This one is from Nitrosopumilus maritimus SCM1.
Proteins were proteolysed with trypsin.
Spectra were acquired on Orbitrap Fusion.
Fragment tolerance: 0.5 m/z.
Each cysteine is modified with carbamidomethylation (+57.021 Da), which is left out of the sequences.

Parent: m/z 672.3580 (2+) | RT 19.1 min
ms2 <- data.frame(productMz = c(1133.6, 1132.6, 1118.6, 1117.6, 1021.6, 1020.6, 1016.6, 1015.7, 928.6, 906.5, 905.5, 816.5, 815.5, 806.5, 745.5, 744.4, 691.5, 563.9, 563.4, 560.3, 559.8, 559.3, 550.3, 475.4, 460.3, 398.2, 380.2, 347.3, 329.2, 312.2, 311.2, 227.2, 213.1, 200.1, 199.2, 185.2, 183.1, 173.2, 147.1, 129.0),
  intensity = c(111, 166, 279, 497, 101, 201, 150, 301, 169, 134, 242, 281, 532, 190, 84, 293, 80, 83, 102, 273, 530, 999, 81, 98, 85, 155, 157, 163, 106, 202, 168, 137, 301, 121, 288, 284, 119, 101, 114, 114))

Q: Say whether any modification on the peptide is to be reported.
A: No, there is none to report.

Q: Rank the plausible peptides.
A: {"ILPDVDTDQSIK": 0.99}

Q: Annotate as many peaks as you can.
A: y1 = 147.1, a2 = 199.2, b2 = 227.2, y3-H2O = 329.2, y3 = 347.3, y4 = 475.4, y10-H2O(2+) = 550.3, y10(2+) = 559.3, y6 = 691.5, y7 = 806.5, y8 = 905.5, y8 13C = 906.5, y9 = 1020.6, y9 13C = 1021.6, y10 = 1117.6, y10 13C = 1118.6

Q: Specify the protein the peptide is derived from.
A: 5 10-methylenetetrahydrofolate reductase-like protein (Nmar_1266, A9A1I3), residues 12 to 23.

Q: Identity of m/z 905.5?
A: m/z 905.5 represents y8, namely the last 8 residues (VDTDQSIK), charge 1+.